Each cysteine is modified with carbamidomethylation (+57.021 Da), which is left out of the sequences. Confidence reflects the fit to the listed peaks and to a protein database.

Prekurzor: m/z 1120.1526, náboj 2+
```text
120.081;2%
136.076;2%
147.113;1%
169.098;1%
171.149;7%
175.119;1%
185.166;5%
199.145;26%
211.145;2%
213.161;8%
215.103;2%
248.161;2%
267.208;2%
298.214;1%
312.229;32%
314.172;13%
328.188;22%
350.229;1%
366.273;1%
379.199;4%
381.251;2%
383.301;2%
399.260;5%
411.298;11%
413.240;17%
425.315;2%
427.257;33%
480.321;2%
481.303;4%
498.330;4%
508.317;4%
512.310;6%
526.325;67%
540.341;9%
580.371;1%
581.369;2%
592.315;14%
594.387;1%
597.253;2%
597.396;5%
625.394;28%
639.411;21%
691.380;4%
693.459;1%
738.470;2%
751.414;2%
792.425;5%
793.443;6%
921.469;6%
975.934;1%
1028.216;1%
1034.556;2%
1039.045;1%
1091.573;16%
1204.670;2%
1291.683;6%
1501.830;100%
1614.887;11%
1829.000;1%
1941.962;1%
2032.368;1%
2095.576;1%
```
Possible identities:
1. VVLVDVIPLSLGIETVGGVMTK 0.99
Mods: none; Elemental formula: C102H179N23O30S; Monoisotopic mass: 2238.2909 Da; Bonds covered: 17 of 21; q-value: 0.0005; Protein match: Glucose-regulated protein 78, putative (Tb11.02.5450, Q384Q5); Residues: 417-438; Organism: Trypanosoma brucei; Neutral mass: 2238.291 Da; Order taken from the database: P8-L9, G17-V19
Fragment annotation: 147.113 y1 | 248.161 y2 | 379.199 y3 | 592.315 y6 | 691.380 y7 | 792.425 y8 | 921.469 y9 | 1034.556 y10 | 1091.573 y11 | 1204.670 y12 | 1291.683 y13 | 1501.830 y15 | 751.414 y15²⁺ | 1614.887 y16 | 1829.000 y18 | 199.145 b2 | 312.229 b3 | 411.298 b4 | 526.325 b5 | 625.394 b6 | 738.470 b7 | 508.317 b5-H2O | 171.149 a2 | 383.301 a4 | 498.330 a5 | 597.396 a6 | 185.166 internal-VL-CO | 211.145 internal-IP | 213.161 internal-VL | 215.103 internal-VD | 314.172 internal-VDV | 328.188 internal-LVD | 413.240 internal-LGIE | 427.257 internal-VLVD | 581.369 internal-PLSLGI

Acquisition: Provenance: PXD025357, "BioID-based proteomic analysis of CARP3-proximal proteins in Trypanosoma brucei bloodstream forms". This one is from Trypanosoma brucei. Experimental condition: material: cells; time: bloodstream form. Proteins were subjected to digestion with trypsin. The peptides were measured on Q Exactive. Fragment m/z values are singly charged equivalents where a charge could be assigned, and as recorded otherwise.